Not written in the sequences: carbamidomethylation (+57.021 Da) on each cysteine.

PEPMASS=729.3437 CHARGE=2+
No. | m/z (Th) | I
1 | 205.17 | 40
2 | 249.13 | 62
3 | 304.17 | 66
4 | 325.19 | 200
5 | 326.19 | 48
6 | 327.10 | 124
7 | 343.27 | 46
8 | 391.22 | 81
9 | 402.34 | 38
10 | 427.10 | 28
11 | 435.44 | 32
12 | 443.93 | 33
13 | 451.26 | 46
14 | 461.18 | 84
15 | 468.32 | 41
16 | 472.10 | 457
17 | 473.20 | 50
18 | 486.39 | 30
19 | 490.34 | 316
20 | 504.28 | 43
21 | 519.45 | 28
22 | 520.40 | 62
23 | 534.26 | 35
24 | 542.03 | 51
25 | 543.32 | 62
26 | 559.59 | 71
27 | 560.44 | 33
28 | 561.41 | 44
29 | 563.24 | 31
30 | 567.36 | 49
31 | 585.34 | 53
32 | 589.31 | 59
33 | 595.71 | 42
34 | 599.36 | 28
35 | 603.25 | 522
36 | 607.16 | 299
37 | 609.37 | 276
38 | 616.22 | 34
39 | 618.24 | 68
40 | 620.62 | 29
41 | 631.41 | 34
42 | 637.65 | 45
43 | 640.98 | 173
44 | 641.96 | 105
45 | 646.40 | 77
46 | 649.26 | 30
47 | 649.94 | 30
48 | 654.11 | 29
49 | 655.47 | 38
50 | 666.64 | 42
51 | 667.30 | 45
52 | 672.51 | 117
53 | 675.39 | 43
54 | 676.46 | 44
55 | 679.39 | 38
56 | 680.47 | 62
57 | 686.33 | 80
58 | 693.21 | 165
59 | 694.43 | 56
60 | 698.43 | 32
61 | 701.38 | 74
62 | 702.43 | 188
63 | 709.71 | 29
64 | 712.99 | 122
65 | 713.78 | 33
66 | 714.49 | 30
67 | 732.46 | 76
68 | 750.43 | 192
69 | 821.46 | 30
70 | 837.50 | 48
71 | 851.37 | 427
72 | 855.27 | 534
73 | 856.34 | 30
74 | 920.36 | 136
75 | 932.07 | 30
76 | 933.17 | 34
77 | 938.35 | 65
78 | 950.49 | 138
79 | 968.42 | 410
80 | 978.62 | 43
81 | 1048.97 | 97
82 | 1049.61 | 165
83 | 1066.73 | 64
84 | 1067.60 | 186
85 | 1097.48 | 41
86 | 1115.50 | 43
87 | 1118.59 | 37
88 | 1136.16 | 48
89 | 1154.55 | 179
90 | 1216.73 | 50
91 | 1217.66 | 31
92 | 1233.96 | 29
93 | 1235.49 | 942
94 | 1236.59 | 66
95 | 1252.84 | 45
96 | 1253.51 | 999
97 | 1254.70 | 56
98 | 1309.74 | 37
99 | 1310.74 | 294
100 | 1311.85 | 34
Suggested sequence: (+42.01)-AQTFLFTSESVGE (confident)
Modifications: acetylation on the N-terminus | Bond coverage: 10 of 12 | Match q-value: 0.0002 | Protein: S-adenosylmethionine synthase (sam1, O60198) | Location: 2-14
Identified fragments: {"205.17": "y2", "304.17": "y3", "325.19": "b3-H2O", "343.27": "b3", "391.22": "y4", "472.10": "b4-H2O", "490.34": "b4", "585.34": "b5-H2O", "589.31": "y6-H2O", "603.25": "b5", "607.16": "y6", "732.46": "b6-H2O", "750.43": "b6", "851.37": "b7", "855.27": "y8", "856.34": "y8 iso1", "920.36": "b8-H2O", "938.35": "b8", "950.49": "y9-H2O", "968.42": "y9", "1049.61": "b9-H2O", "1067.60": "b9", "1097.48": "y10-H2O", "1115.50": "y10", "1154.55": "b10", "1235.49": "b11-H2O", "1253.51": "b11", "1254.70": "b11 iso1", "1310.74": "b12", "1311.85": "b12 iso1"}

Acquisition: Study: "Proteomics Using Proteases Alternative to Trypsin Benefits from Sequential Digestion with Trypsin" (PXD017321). Biological source: Schizosaccharomyces pombe OY26. The sample: strain: oy26; material: whole cell lysate; extract: in-gel digest with GluC. Peptides were generated by digestion with Glu-C. These are CID spectra acquired on LTQ Orbitrap Elite. The fragment scans are low resolution (about ±0.5 m/z).